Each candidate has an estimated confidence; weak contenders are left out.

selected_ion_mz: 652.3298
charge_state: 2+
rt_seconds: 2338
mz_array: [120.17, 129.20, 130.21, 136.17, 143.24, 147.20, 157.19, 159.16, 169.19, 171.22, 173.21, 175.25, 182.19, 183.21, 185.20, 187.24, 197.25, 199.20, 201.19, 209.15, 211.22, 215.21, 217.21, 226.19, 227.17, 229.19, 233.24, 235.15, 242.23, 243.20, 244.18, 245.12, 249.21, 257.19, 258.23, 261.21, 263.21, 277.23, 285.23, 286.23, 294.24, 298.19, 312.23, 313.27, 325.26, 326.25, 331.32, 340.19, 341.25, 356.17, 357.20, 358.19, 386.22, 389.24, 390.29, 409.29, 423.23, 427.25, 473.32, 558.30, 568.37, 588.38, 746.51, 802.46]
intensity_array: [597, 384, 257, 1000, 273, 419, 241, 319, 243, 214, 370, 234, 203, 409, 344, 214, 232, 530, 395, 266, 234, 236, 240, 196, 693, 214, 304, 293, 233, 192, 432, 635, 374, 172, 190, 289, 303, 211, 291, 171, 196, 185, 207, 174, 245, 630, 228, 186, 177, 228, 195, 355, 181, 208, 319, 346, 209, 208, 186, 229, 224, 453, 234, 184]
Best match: EDLSLATTFHAV
Certainty: 0.75
Observed mass: 1302.645 Da
Matched peaks: 120.17: imm F | 171.22: y2-H2O | 217.21: a2 | 227.17: b2-H2O | 245.12: b2 | 326.25: y3 | 340.19: b3-H2O | 358.19: b3 | 427.25: b4-H2O | 473.32: y4 | 558.30: b5 | 746.51: y7

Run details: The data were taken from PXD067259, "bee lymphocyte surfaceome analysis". The material is from Apis mellifera. Experimental condition: material: hemocytes; extract: cell-surface tryptic shaving peptides. The sample was digested using trypsin. Measured on Orbitrap Exploris 240 (HCD). Fragment m/z values are accurate only to about 0.5.